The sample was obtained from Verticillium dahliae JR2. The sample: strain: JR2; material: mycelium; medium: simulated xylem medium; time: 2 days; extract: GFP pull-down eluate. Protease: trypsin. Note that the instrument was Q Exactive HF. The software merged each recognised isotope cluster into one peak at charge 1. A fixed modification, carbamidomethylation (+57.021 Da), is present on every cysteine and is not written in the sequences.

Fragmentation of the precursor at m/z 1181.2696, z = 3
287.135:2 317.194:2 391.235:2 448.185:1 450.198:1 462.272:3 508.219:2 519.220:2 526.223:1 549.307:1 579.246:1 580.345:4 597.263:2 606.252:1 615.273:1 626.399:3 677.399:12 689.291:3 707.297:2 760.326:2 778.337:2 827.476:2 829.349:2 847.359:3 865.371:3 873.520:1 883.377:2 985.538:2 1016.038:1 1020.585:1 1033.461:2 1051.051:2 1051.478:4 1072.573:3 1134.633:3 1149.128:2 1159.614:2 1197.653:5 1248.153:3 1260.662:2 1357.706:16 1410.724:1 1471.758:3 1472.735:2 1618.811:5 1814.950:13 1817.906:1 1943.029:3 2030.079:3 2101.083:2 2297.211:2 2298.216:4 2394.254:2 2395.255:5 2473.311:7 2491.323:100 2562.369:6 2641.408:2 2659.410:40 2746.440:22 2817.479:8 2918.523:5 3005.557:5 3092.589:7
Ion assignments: 317.194 (y3), 626.399 (y6), 827.476 (y8), 985.538 (y10), 1072.573 (y11), 1159.614 (y12), 1260.662 (y13), 1357.706 (y14), 1471.758 (y15), 1618.811 (y16), 1814.950 (y18), 1943.029 (y19), 2030.079 (y20), 2101.083 (y21), 1051.051 (y21^2+), 2297.211 (y23), 1149.128 (y23^2+), 2394.254 (y24), 1197.653 (y24^2+), 2491.323 (y25), 2562.369 (y26), 2659.410 (y27), 2746.440 (y28), 2817.479 (y29), 2918.523 (y30), 3005.557 (y31), 3092.589 (y32), 450.198 (b5), 883.377 (b10), 1051.478 (b12), 2473.311 (y25-H2O), 2641.408 (y27-H2O), 519.220 (b6-H2O), 606.252 (b7-H2O), 707.297 (b8-H2O), 778.337 (b9-H2O), 865.371 (b10-H2O), 1033.461 (b12-H2O), 287.135 (int SAGA), 391.235 (int PPPV), 462.272 (int PPPVA), 580.345 (int PPVASK), 2298.216 (y23 13C), 2395.255 (y24 13C)
Match: YSAGASSTASPAPPPVASKPVFNPTSSSASNPLVAAR
Certainty: 99%
Next best: none close
Modifications: none | Error: +0.6 ppm | Bonds covered: 24 of 36 | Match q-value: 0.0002 | Stretches of unproven order: Y1-A5, P15-V16, P20-V21, S28-A29, S30-N31, P32-V34, A35-R37